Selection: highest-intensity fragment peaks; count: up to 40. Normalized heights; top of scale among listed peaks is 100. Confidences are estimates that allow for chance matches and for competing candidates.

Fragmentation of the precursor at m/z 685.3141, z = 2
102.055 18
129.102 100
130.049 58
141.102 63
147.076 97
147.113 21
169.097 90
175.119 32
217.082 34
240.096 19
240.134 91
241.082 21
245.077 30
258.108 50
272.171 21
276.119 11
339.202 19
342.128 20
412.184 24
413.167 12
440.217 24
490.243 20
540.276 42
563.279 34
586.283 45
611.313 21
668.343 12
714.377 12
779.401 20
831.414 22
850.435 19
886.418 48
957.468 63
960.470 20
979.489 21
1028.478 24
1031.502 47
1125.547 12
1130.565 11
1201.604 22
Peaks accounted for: 147.076 -> y1; 276.119 -> y2; 586.283 -> y6; 714.377 -> y7; 886.418 -> y9; 957.468 -> y10; 1125.547 -> y12; 563.279 -> y12^2; 245.077 -> b2; 342.128 -> b3; 413.167 -> b4; 130.049 -> y1-NH3; 258.108 -> y2-H2O; 217.082 -> a2; 240.134 -> int(PAA); 412.184 -> int(PAAGD); 440.217 -> int(PAAAE); 540.276 -> int(PAAGDK); 102.055 -> E immonium
Candidate sequences:
- DEPAAGDKPAAAEQ (confidence 0.99)
Elemental formula: C56H88N16O24 | Monoisotopic mass: 1368.6157 Da | Explained intensity: 53% | Cleavages seen: 8 of 13 | Neutral mass: 1368.614 Da | Stretches of unproven order: D1-E2, G6-D7, P9-A12

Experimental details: The study covers Macaca mulatta and Rattus norvegicus. Sample details: material: dorsolateral prefrontal cortex; time: 19.5 years of age; age group: aged, low tau phosphorylation; extract: heat-stable fraction, total lysate (unenriched). Digest: trypsin. For these measurements the instrument was Q Exactive.